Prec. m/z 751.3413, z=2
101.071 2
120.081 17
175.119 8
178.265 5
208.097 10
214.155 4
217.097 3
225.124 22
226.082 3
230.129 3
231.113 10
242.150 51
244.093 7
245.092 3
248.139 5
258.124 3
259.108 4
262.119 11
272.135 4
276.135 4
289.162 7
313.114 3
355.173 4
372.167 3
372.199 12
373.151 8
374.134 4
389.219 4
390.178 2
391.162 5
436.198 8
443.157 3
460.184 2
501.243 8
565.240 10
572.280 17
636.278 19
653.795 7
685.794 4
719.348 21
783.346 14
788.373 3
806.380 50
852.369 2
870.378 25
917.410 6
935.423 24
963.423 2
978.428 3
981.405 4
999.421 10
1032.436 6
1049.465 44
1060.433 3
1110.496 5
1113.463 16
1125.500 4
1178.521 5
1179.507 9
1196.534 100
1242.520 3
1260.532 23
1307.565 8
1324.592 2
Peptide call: IQFNESFAEM(+15.99)NR (very high, 99%)
Modifications: oxidation on M10
Formula: C64H96N18O22S
Calculated mass: 1500.6667 Da
Error: +0.9 ppm
Bond coverage: 10 of 11
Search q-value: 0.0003
Protein: Cytochrome c oxidase subunit 4 isoform 1, mitochondrial (Cox4i1, P19783)
Position in protein: 84-95
Order not shown by the fragments: I1-Q2
Fragment matches:
101.071 Imm-Q
120.081 Imm-F
175.119 y1
214.155 a2
225.124 b2-NH3
226.082 internal NE-H2O
242.150 b2
244.093 internal NE
248.139 internal QF-CO
262.119 internal FN
272.135 y2-NH3
276.135 internal QF
289.162 y2
372.199 y3-CH4SO
373.151 internal FNE-H2O
389.219 b3
390.178 internal QFN
391.162 internal FNE
436.198 y3
501.243 y4-CH4SO
565.240 y4
572.280 y5-CH4SO
636.278 y5
685.794 y11-H2O++
719.348 y6-CH4SO
783.346 y6
806.380 y7-CH4SO
852.369 y7-H2O
870.378 y7
935.423 y8-CH4SO
981.405 y8-H2O
999.421 y8
1049.465 b9-NH3
1113.463 y9
1196.534 y10-CH4SO
1242.520 y10-H2O
1260.532 y10
1324.592 y11-CH4SO

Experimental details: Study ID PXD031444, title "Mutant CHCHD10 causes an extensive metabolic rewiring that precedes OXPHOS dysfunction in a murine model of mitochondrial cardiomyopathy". Organism: Mus musculus. The sample: material: heart. The protease used was trypsin. Instrument: Orbitrap Fusion Lumos; fragmentation: HCD.